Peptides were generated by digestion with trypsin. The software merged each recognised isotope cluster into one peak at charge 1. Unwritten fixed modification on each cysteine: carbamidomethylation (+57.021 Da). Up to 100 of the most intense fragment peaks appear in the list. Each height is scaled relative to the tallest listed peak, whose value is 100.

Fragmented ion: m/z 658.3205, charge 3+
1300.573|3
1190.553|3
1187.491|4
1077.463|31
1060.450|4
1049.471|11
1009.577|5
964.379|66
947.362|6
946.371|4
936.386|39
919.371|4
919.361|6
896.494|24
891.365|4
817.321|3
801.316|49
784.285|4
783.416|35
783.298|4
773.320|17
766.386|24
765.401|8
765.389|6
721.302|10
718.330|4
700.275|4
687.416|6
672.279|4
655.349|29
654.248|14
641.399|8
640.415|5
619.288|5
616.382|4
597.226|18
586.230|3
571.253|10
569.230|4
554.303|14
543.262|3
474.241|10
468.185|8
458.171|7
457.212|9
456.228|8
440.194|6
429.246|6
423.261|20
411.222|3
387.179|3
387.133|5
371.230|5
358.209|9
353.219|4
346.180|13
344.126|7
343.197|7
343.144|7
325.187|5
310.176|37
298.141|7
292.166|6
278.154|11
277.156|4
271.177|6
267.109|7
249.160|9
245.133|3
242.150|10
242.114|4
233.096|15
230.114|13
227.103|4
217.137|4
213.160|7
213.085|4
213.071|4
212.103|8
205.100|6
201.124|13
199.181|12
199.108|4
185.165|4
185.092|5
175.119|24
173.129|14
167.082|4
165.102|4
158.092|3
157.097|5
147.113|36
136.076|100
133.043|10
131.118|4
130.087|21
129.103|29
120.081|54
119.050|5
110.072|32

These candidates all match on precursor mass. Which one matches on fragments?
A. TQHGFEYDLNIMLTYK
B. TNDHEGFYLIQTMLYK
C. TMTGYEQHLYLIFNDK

B, i.e. TNDHEGFYLIQTMLYK. Tally of matched b and y ions: 6 for A, 14 for B and 2 for C.

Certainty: 0.99
Annotation:
| m/z | ion |
|---|---|
| 136.076 | immonium Y |
| 964.379 | b8 |
| 120.081 | immonium F |
| 801.316 | b7 |
| 936.386 | a8 |
| 310.176 | y2 |
| 147.113 | y1 |
| 110.072 | immonium H |
| 1077.463 | b9 |
| 129.103 | y1-H2O |
| 655.349 | y5 |
| 896.494 | y7 |
| 766.386 | y6-NH3 |
| 130.087 | y1-NH3 |
| 423.261 | y3 |
| 597.226 | b5 |
| 773.320 | a7 |
| 233.096 | TM internal |
| 654.248 | b6 |
| 554.303 | y4 |
| 230.114 | QT internal |
| 346.180 | TML internal |
| 1049.471 | a9 |
| 474.241 | IQTM internal |
| 242.150 | IQ internal |
| 249.160 | YL-CO internal |
| 468.185 | b4 |
| 765.401 | y6-H2O |
| 212.103 | QT-H2O internal |
| 267.109 | HE internal |
| 343.197 | IQT internal |
| 205.100 | TM-CO internal |
| 947.362 | b8-NH3 |
| 292.166 | y2-H2O |
| 325.187 | IQT-H2O internal |
| 1009.577 | y8 |
| 569.230 | a5 |
| 946.371 | b8-H2O |
| 277.156 | YL internal |
| 784.285 | b7-NH3 |
| 217.137 | ML-CO internal |
| 245.133 | ML internal |
| 1190.553 | b10 |